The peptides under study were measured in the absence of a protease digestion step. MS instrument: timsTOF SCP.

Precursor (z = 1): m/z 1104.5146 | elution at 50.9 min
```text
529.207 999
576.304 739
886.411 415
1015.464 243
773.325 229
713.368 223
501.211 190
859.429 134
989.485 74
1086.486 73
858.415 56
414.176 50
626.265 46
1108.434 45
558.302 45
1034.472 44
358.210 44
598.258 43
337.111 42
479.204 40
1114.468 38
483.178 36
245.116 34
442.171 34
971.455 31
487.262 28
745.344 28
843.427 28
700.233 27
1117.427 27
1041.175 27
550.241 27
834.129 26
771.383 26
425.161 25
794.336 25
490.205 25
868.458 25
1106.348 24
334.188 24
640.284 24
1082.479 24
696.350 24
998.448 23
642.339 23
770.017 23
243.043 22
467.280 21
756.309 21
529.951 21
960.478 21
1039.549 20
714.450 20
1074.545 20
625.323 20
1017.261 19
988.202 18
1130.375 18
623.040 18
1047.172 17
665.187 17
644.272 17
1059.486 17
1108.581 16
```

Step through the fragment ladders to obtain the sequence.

Precursor m/z = 1104.5146, charge = 1+, neutral mass = 1103.507 Da.

y series, reading in from the C-terminus, initial value water plus a proton (19.018):
y(n) 576.304: +557.286 = an unassigned stretch
y(n) 713.368: +137.064 = H
y(n) 989.485: +276.117 = perhaps E + F (order unknown)
The whole peptide (MH+) lies 115.03 above the last y ion, matching D

b series (read from the N-terminus; start 1.007, a proton):
b(n) 529.207: +528.200 = an unassigned stretch
b(n) 626.265: +97.058 = P
b(n) 773.325: +147.060 = F
b(n) 886.411: +113.086 = L/I
b(n) 1015.464: +129.053 = E
Last b ion to whole peptide (MH+, less water): 71.04 = A

These steps get as far as D{276.117}HPFLEA, leaving the gaps open. L = Leu or Ile.

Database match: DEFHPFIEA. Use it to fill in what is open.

Gap 276.117 -> EF (276.111)
Peptide mass: 1103.492 Da (calculated).

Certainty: confident, 99%
Peak labels: internal-PFI (358.21) | internal-EFH (414.18) | internal-PFIE (487.26) | a4 (501.21) | b4 (529.21) | y5-H2O (558.30) | y5 (576.30) | a5 (598.26) | b5 (626.27) | y6 (713.37) | a6 (745.34) | b6 (773.33) | a7 (858.42) | b7 (886.41) | y8-H2O (971.46) | y8 (989.49) | b8 (1015.46) | precursor-H2O (1086.49)